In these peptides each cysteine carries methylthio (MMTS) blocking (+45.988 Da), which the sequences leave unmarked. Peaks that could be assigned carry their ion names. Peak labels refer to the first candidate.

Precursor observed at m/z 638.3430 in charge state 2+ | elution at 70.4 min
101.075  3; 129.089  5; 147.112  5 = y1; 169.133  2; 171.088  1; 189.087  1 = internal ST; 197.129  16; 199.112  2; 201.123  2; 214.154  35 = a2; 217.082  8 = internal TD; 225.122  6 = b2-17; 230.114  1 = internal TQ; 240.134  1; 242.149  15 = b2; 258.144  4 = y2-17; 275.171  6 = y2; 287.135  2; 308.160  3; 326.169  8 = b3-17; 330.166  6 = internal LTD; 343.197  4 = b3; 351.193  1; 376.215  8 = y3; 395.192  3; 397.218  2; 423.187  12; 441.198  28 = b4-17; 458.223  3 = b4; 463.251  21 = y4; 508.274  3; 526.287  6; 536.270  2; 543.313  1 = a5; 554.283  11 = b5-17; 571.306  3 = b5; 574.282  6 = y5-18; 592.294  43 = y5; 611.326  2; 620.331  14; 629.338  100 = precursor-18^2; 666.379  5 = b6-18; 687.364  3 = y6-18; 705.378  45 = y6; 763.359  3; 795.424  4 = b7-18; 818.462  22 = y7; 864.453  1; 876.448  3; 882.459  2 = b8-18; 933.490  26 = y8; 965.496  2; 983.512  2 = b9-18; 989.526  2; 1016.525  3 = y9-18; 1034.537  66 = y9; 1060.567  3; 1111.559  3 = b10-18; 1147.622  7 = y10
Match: QLTDLIESTQK
Confidence: 0.99
Other contenders: none in contention
Calculated monoisotopic mass: 1274.6718 Da | From protein: Heat shock protein 70 (POCTA_138.1.T1210008, A0A8S1XH90) | Observed mass: 1274.671 Da | Order not fixed by the main ion series: none

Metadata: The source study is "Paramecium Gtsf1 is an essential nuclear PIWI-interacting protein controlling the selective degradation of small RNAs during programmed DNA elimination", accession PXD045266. Species of origin: Paramecium triaurelia. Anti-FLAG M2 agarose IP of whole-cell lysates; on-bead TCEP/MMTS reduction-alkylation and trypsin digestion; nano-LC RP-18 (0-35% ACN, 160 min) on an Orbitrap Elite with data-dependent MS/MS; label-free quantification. Experimental condition: strain: 51; material: whole cells; time: about 1.5 h before onset of autogamy; extract: anti-FLAG immunoprecipitation. Proteins were proteolysed with trypsin. Run on LTQ Orbitrap Elite.